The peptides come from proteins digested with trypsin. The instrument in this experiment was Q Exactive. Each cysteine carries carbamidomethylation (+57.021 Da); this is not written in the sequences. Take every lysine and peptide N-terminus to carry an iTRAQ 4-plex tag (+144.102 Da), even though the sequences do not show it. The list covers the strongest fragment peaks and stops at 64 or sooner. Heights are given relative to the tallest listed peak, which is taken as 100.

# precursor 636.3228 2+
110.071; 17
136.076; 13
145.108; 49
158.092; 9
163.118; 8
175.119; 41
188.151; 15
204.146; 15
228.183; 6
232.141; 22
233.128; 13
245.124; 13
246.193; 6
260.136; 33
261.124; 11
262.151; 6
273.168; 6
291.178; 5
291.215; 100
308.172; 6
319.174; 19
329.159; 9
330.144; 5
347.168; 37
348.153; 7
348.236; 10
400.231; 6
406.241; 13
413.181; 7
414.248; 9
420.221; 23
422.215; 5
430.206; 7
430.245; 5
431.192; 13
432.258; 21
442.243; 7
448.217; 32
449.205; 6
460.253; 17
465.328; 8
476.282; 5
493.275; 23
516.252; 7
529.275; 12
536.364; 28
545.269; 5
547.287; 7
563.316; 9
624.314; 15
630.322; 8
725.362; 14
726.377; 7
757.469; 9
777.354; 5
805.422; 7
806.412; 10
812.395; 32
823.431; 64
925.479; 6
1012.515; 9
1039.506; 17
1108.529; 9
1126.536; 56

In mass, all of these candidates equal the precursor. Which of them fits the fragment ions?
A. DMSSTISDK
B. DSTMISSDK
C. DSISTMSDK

Choice C (DSISTMSDK).

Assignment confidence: very high, 99%
Fragment ions: y1+ 291.215; whole tag 145.108; b2+ 347.168; b1+ 260.136; y6+ 812.395; y3+ 493.275; a1+ 232.141; a3+ 432.258; a2+ 319.174; b3+ 460.253; y4+ 624.314; y5+ 725.362; y2+ 406.241; b4-H2O+ 529.275; b2-H2O+ 329.159; y8+ 1012.515; b5-H2O+ 630.322; b3-H2O+ 442.243; b4+ 547.287; y7+ 925.479